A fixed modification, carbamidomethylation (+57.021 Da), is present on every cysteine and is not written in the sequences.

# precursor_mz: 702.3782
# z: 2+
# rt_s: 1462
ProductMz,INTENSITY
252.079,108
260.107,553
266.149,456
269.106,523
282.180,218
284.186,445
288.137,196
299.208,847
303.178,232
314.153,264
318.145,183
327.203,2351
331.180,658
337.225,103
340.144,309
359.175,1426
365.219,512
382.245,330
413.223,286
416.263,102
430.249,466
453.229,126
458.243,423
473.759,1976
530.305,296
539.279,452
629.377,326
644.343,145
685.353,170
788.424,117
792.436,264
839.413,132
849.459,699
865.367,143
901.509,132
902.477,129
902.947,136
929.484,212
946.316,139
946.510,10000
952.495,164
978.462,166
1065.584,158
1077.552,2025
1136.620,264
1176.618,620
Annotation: 303.18 y3 +GAR, 416.26 y4 +I, 530.31 y5 +N, 629.38 y6 +V, 792.44 y7 +Y, 849.46 y8 +G, 946.51 y9 +P, 473.76 y9++, 1077.55 y10 +M, 539.28 y10++, 1176.62 y11 +V, 327.20 b4, 458.24 b5 +M, 929.48 y9-NH3, 299.21 a4, 430.25 a5, 318.15 PGY internal, 644.34 PGYVNI internal
Top hit: GAVVMPGYVNIGAR - firm, 99%
Modified residues: none | Formula: C62H102N18O17S | Calculated mass: 1402.7391 Da | Error: +2.0 ppm | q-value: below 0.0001 | Measured neutral mass: 1402.742 Da | Residues the ladder does not order: G1-V3, G12-R14
Probable co-eluting peptide: MHALIVYDDLSK [z=2] - 269.11 b2, 340.14 b3, 453.23 b4, 839.41 y7, 952.50 y8, 1065.58 y9, 1136.62 y10

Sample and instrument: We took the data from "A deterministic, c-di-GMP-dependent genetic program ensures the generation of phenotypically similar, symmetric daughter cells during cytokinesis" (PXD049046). Material from Myxococcus xanthus was analysed. Conditions of this sample: material: cells; treatment: biotin 100 µM and cephalexin 35 µg/ml; time: 4 h; medium: 1% CTT liquid medium; extract: streptavidin enrichment of biotinylated proteins, on-bead tryptic digest. Cleaved with trypsin. Run on Orbitrap Exploris 480, fragmented with HCD.